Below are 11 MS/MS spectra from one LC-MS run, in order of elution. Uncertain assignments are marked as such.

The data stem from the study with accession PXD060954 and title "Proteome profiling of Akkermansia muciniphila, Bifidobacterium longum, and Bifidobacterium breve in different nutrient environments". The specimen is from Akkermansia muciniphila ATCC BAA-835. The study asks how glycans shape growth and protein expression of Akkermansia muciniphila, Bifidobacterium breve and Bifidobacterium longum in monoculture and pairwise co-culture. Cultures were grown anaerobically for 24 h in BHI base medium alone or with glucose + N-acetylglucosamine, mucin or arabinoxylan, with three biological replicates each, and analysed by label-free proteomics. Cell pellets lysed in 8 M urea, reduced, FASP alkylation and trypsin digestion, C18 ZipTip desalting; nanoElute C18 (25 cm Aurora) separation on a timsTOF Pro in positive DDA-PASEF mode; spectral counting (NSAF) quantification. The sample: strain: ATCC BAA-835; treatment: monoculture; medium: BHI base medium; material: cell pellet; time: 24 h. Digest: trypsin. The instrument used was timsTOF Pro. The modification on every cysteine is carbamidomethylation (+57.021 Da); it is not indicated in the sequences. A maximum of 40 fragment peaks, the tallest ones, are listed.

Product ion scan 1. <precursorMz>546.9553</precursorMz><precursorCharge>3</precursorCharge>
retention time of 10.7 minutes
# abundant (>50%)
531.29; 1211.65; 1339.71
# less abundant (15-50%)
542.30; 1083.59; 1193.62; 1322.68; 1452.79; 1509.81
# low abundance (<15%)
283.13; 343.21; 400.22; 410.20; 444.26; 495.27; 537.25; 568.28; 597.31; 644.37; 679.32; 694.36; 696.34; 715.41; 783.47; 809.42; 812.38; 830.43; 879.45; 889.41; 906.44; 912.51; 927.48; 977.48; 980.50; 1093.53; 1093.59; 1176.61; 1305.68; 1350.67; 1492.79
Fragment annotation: 343.21 -> y3 +PAR; 444.26 -> y4 +T; 531.29 -> y5 +S; 644.37 -> y6 +L; 715.41 -> y7 +A; 830.43 -> y8 +D; 927.48 -> y9 +P; 1083.59 -> y10 +R; 542.30 -> y10²⁺; 1211.65 -> y11 +Q; 1339.71 -> y12 +Q; 1452.79 -> y13 +I; 1509.81 -> y14 +G; 809.42 -> b7; 1322.68 -> y12-NH3; 1492.79 -> y14-NH3; 410.20 -> b4-H2O; 694.36 -> b6-H2O; 906.44 -> b8-H2O; 977.48 -> b9-H2O
Possible peptides:
1. EGIQQRPDALSTPAR [secure, 99%]

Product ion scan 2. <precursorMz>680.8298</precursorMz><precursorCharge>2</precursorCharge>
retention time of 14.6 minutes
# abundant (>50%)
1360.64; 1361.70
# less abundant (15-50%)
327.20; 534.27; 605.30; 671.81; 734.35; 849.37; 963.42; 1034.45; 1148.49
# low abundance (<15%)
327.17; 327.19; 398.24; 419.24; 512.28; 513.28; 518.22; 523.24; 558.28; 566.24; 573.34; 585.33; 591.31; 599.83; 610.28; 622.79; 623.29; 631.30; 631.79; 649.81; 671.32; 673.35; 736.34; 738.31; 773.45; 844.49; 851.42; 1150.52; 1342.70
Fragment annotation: 419.24 -> y3 +MLR; 534.27 -> y4 +D; 605.30 -> y5 +A; 734.35 -> y6 +E; 849.37 -> y7 +D; 963.42 -> y8 +N; 1034.45 -> y9 +A; 1148.49 -> y10 +N; 631.30 -> y11²⁺ +L; 327.20 -> b3 +VLN; 398.24 -> b4 +A; 512.28 -> b5 +N; 566.24 -> y10-NH3²⁺; 622.79 -> y11-NH3²⁺; 610.28 -> b6-NH3; 671.81 -> parent-H2O²⁺; 1360.64 -> parent; 623.29 -> y11-NH3²⁺ isotope
Possible peptides:
1. VLNANDEADMLR [secure, 99%]
Probable second peptide in the scan: YPEQATVVAIDR, charge 2, m/z 681.35; its peaks: 518.22 -> b4; 573.34 -> y5; 773.45 -> y7; 844.49 -> y8

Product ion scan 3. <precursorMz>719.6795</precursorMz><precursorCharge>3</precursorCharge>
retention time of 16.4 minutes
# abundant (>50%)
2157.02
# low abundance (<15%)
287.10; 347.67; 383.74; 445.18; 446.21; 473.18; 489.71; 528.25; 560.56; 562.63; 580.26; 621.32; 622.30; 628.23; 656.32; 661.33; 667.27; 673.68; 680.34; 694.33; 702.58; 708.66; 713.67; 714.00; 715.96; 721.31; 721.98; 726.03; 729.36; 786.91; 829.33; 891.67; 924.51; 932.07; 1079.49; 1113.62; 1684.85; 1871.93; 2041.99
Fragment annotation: 694.33 -> y6; 347.67 -> y6²⁺; 729.36 -> y12²⁺; 1684.85 -> y14 +NI; 2041.99 -> y17 +GNW; 287.10 -> b3 +DGN; 473.18 -> b4 +W; 1079.49 -> b9; 580.26 -> y5-NH3; 445.18 -> a4; 713.67 -> parent-H2O³⁺; 714.00 -> parent-NH3³⁺; 2157.02 -> parent; 528.25 -> int(NWNI)
Possible peptides:
1. DGNWNIHELQQKPSGMFR [probable, 90%]

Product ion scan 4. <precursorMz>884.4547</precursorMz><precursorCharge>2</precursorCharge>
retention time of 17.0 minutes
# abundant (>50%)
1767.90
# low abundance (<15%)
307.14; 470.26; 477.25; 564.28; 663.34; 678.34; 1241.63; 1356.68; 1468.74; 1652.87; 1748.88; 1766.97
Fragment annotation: 307.14 -> y2 +CK; 477.25 -> y4 +AV; 564.28 -> y5 +S; 1241.63 -> y11; 678.34 -> y13²⁺ +GG; 1468.74 -> y14 +I; 1652.87 -> y16 +AL; 470.26 -> b5; 1767.90 -> parent
Possible peptides:
1. DALIGGHAQEIVSAVCK [probable, 90%]

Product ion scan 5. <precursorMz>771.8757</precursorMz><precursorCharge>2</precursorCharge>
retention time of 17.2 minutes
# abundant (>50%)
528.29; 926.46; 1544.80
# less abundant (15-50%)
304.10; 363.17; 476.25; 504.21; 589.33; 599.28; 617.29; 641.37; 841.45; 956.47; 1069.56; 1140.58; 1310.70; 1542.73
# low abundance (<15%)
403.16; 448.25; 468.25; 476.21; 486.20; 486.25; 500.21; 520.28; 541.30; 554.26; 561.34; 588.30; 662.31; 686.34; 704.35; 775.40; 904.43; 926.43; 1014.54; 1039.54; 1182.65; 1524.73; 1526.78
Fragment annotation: 926.46 -> y9; 1039.54 -> y10 +L; 520.28 -> y10²⁺; 1140.58 -> y11 +T; 304.10 -> b3 +GMD; 403.16 -> b4 +V; 504.21 -> b5 +T; 617.29 -> b6 +L; 486.20 -> b5-H2O; 599.28 -> b6-H2O; 476.21 -> a5; 554.26 -> int(PVDAGN)
Possible peptides:
1. GMDVTLPVDAGNPEK [probable, 90%]

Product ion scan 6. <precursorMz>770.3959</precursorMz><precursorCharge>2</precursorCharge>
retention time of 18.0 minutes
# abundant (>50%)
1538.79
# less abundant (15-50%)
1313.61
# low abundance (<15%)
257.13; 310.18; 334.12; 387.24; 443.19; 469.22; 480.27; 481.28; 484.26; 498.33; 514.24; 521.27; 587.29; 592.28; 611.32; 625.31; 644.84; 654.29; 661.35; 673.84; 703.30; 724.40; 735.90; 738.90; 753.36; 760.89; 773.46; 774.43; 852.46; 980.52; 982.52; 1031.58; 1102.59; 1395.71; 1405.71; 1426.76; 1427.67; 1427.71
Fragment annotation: 310.18 -> y2 +YK; 611.32 -> y5 +MGL; 724.40 -> y6 +I; 852.46 -> y7 +Q; 980.52 -> y8 +Q; 1313.61 -> y11 +GM[+15.9949]E
Possible peptides:
1. IIGM[+15.9949]EQQIMGLYK [secure, 99%]

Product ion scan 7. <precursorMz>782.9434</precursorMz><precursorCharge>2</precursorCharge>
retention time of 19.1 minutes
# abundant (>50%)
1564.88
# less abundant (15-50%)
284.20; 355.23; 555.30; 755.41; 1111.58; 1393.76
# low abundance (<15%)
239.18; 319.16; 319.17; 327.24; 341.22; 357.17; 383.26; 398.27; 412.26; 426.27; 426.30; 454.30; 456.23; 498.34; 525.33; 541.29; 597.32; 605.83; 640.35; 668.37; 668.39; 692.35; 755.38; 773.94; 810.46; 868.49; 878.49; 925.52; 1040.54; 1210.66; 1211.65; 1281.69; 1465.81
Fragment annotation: 319.17 -> y3 +GSR; 456.23 -> y4 +H; 555.30 -> y5 +V; 668.39 -> y6 +L; 755.41 -> y7 +S; 868.49 -> y8 +L; 925.52 -> y9 +G; 1040.54 -> y10 +D; 1111.58 -> y11 +A; 1210.66 -> y12 +V; 605.83 -> y12²⁺; 1281.69 -> y13 +A; 1465.81 -> y15 +AL; 284.20 -> b3 +VAL; 355.23 -> b4 +A; 454.30 -> b5 +V; 525.33 -> b6 +A; 810.46 -> b9 +DGL; 597.32 -> y12-NH3²⁺; 327.24 -> a4; 426.30 -> a5; 773.94 -> parent-H2O²⁺; 1564.88 -> parent; 357.17 -> int(AVAD)
Possible peptides:
1. VALAVADGLSLVHGSR [secure, 99%]

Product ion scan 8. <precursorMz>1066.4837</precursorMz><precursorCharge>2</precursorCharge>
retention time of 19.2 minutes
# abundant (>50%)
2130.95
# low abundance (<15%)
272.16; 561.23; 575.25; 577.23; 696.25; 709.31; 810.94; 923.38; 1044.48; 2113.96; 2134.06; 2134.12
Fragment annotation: 696.25 -> b6; 923.38 -> b9 +AGV; 561.23 -> b11-H2O²⁺
Possible peptides:
1. AENEHDAGVTDLMSECLLK [uncertain, 60%]

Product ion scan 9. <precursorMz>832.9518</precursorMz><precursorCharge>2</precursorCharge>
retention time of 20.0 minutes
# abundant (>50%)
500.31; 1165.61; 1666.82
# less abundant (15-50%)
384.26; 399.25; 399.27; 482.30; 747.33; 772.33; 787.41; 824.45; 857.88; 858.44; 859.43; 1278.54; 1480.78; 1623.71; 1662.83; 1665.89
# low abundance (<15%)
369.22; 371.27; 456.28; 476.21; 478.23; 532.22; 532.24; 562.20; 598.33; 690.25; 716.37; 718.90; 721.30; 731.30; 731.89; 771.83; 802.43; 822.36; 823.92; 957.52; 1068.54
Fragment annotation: 1068.54 -> y10; 1165.61 -> y11 +P; 1480.78 -> y14 +TIT; 399.25 -> b4; 500.31 -> b5 +T; 731.89 -> y14-H2O²⁺; 482.30 -> b5-H2O; 371.27 -> a4; 824.45 -> parent-NH3²⁺
Possible peptides:
1. AITITPGPIQEGPWGK [probable, 90%]
Probable second peptide in the scan: GIDGPM[+15.9949]SGYNGNVYTVAAALENNR, charge 3, m/z 833.72; its peaks: 716.37 -> y6; 731.30 -> b8; 787.41 -> y7; 858.44 -> y8; 957.52 -> y9; 1278.54 -> b13

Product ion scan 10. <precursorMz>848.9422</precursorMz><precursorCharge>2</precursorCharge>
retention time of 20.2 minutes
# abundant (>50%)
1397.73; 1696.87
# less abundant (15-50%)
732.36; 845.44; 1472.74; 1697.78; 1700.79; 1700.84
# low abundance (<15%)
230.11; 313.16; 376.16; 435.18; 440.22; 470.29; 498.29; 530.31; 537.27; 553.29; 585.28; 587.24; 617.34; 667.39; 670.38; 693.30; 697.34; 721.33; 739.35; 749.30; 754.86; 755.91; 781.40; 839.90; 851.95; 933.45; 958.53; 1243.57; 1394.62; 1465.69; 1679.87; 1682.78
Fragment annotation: 530.31 -> y5; 617.34 -> y6 +S; 732.36 -> y7 +D; 845.44 -> y8 +I; 958.53 -> y9 +L; 1397.73 -> y13; 755.91 -> y14²⁺ +I; 739.35 -> b7; 1696.87 -> parent; 553.29 -> int(PDQVL)
Possible peptides:
1. EGIPDQVLIDSGLANR [uncertain, 60%]
2. EGLPDQVLIDSGLANR [outside chance, 30%]
The sequence fits with Ile and with Leu.

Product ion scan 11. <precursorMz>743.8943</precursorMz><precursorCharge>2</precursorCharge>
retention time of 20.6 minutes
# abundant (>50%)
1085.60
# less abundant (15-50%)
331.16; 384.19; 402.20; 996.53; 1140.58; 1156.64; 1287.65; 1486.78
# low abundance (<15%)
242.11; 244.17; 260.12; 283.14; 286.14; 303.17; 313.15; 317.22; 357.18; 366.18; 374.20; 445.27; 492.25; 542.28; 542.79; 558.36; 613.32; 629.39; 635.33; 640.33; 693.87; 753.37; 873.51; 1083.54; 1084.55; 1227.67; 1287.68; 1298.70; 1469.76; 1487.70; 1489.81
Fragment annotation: 317.22 -> y3 +GLK; 445.27 -> y5 +GA; 558.36 -> y6 +L; 629.39 -> y7 +A; 873.51 -> y9 +ML; 1085.60 -> y11 +PD; 1156.64 -> y12 +A; 1227.67 -> y13 +A; 1298.70 -> y14 +A; 260.12 -> b3 +TSA; 331.16 -> b4 +A; 402.20 -> b5 +A; 242.11 -> b3-H2O; 313.15 -> b4-H2O; 384.19 -> b5-H2O; 303.17 -> a4; 374.20 -> a5; 1486.78 -> parent
Possible peptides:
1. TSAAAPDMLALGAGLK [probable, 90%]